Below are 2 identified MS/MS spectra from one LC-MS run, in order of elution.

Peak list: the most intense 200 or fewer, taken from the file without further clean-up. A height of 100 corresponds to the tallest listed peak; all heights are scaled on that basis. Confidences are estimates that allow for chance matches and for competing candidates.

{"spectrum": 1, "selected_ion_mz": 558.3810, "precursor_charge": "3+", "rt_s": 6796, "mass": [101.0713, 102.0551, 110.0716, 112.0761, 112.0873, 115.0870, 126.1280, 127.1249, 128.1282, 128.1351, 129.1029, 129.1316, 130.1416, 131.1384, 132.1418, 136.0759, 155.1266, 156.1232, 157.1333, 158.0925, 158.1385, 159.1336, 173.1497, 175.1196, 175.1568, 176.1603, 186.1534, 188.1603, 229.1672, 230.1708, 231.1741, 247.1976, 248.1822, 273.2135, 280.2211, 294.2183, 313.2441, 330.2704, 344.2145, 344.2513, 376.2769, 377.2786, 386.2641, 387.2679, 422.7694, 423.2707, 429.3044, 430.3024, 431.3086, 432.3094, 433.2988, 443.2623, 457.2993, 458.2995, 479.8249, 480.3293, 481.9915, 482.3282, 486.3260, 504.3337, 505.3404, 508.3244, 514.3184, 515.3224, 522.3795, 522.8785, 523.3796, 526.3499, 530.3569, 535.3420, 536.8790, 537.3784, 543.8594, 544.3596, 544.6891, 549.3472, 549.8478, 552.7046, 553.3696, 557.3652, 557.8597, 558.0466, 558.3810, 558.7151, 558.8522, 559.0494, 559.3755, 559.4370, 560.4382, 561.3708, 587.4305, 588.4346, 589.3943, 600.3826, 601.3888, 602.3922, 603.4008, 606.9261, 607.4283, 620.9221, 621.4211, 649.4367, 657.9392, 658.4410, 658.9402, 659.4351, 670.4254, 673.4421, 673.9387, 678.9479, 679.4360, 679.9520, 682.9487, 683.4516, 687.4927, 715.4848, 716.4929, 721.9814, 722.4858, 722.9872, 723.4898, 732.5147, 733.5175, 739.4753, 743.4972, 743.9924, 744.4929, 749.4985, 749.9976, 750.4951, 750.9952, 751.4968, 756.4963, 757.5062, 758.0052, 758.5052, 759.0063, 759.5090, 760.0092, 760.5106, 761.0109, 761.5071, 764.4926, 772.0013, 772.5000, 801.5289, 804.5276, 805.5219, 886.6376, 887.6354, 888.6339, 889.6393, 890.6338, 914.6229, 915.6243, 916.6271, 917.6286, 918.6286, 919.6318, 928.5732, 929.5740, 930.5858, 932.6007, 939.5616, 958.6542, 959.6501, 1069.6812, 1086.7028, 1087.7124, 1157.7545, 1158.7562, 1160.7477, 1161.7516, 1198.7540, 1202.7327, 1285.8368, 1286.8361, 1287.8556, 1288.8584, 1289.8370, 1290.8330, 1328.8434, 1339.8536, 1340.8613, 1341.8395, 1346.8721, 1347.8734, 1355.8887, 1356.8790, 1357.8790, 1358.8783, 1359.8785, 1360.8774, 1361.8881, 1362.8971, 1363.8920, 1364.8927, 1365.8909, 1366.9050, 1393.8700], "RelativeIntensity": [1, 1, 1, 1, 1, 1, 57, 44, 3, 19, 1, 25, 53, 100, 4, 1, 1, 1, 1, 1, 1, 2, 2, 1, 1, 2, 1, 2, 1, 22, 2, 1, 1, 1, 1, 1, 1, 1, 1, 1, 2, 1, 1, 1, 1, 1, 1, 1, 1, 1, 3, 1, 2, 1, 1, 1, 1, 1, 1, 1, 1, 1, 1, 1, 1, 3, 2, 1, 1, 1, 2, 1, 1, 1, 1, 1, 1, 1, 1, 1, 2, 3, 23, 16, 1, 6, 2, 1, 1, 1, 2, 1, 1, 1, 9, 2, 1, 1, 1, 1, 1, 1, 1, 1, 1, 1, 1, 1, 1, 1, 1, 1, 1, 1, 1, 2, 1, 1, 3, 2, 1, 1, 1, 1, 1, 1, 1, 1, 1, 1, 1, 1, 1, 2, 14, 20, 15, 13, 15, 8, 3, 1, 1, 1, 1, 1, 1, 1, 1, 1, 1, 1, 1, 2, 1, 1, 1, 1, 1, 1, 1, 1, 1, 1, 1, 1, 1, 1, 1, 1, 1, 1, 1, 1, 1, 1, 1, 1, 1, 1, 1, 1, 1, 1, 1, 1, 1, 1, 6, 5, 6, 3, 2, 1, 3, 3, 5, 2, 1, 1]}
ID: (tmt)-K(tmt)QK(tmt)PAGK(tmt), 99%
Share of listed intensity explained: 64% | Residues the ladder does not order: none
Interpreted peaks:
m/z 376.2769: y1
m/z 433.2988: y2
m/z 504.3337: y3
m/z 601.3888: y4
m/z 958.6542: y5
m/z 479.8249: y5++
m/z 1086.7028: y6
m/z 543.8594: y6++
m/z 587.4305: b1
m/z 294.2183: b1++
m/z 715.4848: b2
m/z 536.8790: b3++
m/z 620.9221: b5++
m/z 649.4367: b6++
m/z 486.3260: y3-H2O
m/z 1069.6812: y6-NH3
m/z 535.3420: y6-NH3++
m/z 687.4927: a2
m/z 552.7046: precursor-NH3+++
m/z 558.3810: precursor+++
m/z 101.0713: Imm-Q
m/z 230.1708: intact tag
m/z 126.1280: tag reporter
m/z 127.1249: tag reporter
m/z 128.1282: tag reporter
m/z 128.1351: tag reporter
m/z 129.1316: tag reporter
m/z 130.1416: tag reporter
m/z 131.1384: tag reporter
m/z 132.1418: tag reporter isotope
m/z 231.1741: intact tag isotope
m/z 377.2786: y1 isotope
m/z 480.3293: y5++ isotope
m/z 505.3404: y3 isotope
m/z 537.3784: b3++ isotope
m/z 544.3596: y6++ isotope
m/z 558.7151: precursor+++ isotope
m/z 559.0494: precursor+++ 2nd isotope
m/z 588.4346: b1 isotope
m/z 602.3922: y4 isotope
m/z 603.4008: y4 2nd isotope
m/z 621.4211: b5++ isotope
m/z 716.4929: b2 isotope
m/z 959.6501: y5 isotope
m/z 1087.7124: y6 isotope

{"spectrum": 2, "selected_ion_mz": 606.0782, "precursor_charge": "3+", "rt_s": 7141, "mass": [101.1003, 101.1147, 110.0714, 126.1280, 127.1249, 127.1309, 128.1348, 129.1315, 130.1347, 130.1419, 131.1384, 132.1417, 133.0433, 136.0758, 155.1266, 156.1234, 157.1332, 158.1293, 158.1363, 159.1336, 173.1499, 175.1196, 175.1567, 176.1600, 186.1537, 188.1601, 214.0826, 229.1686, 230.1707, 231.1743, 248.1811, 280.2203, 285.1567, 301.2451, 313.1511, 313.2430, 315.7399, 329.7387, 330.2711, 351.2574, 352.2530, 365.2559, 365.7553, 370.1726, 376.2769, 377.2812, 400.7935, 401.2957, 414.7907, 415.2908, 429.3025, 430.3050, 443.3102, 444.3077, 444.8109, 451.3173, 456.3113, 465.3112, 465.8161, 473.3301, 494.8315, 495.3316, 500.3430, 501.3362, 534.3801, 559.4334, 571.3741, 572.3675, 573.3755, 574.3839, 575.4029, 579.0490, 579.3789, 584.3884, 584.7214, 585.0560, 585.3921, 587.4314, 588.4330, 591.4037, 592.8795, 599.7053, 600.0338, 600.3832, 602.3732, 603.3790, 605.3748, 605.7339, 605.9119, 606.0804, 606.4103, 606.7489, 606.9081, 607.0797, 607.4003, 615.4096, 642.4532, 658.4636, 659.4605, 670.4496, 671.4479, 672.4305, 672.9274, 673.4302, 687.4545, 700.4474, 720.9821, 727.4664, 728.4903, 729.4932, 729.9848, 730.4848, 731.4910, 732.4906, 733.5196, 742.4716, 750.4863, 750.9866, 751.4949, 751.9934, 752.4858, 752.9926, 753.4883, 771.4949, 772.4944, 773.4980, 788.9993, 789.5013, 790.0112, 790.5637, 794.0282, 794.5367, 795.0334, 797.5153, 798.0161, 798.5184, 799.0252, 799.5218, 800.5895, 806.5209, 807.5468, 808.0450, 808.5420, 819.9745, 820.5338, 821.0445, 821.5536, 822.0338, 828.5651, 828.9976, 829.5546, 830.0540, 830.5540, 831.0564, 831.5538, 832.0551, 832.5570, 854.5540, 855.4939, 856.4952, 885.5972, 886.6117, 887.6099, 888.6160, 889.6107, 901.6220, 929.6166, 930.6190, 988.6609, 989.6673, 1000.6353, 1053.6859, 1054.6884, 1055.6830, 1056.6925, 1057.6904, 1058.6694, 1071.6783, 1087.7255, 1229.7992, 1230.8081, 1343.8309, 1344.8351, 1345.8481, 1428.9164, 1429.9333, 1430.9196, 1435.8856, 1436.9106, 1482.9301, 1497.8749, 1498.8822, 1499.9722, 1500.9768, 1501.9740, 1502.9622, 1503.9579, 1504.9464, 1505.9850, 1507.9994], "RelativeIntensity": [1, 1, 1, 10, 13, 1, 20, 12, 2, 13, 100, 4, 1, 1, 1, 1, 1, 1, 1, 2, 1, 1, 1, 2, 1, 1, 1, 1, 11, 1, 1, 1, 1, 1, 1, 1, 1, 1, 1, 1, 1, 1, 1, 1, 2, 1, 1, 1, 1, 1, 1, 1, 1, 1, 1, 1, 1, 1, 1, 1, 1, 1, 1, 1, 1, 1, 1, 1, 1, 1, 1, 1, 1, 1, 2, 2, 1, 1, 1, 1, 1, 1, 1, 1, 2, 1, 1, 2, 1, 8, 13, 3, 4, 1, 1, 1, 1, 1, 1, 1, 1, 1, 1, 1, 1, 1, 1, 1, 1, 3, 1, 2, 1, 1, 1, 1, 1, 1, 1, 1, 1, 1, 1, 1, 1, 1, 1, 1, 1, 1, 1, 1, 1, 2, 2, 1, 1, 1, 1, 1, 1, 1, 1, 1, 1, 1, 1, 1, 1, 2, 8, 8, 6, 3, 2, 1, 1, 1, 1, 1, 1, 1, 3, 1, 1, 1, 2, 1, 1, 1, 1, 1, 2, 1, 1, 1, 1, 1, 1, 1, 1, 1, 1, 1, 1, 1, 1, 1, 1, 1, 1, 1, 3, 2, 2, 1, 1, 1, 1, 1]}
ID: (tmt)-K(tmt)AAVTPGK(tmt)K(tmt), 99%
Share of listed intensity explained: 67% | Residues the ladder does not order: none
Interpreted peaks:
m/z 376.2769: y1
m/z 733.5196: y2
m/z 790.5637: y3
m/z 887.6099: y4
m/z 444.3077: y4++
m/z 988.6609: y5
m/z 494.8315: y5++
m/z 1087.7255: y6
m/z 1229.7992: y8
m/z 615.4096: y8++
m/z 587.4314: b1
m/z 658.4636: b2
m/z 329.7387: b2++
m/z 729.4932: b3
m/z 365.2559: b3++
m/z 828.5651: b4
m/z 414.7907: b4++
m/z 929.6166: b5
m/z 465.3112: b5++
m/z 720.9821: b8++
m/z 571.3741: y7-NH3++
m/z 456.3113: b5-H2O++
m/z 559.4334: a1
m/z 901.6220: a5
m/z 606.0804: precursor+++
m/z 230.1707: intact tag
m/z 126.1280: tag reporter
m/z 127.1249: tag reporter
m/z 127.1309: tag reporter
m/z 128.1348: tag reporter
m/z 129.1315: tag reporter
m/z 130.1347: tag reporter
m/z 130.1419: tag reporter
m/z 131.1384: tag reporter
m/z 132.1417: tag reporter isotope
m/z 231.1743: intact tag isotope
m/z 365.7553: b3++ isotope
m/z 377.2812: y1 isotope
m/z 415.2908: b4++ isotope
m/z 444.8109: y4++ isotope
m/z 465.8161: b5++ isotope
m/z 495.3316: y5++ isotope
m/z 588.4330: b1 isotope
m/z 606.4103: precursor+++ isotope
m/z 606.7489: precursor+++ 2nd isotope
m/z 607.0797: precursor+++ 3rd isotope
m/z 888.6160: y4 isotope
m/z 930.6190: b5 isotope
m/z 989.6673: y5 isotope
m/z 1230.8081: y8 isotope

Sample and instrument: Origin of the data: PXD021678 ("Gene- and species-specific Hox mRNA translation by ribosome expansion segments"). Source species: Mus musculus. Sample details: strain: C3H/10T1/2; material: cell lysate; extract: 4xS1m aptamer RNA pulldown, RNase A eluate. Proteolysis: trypsin. Acquired on LTQ Orbitrap Elite with HCD.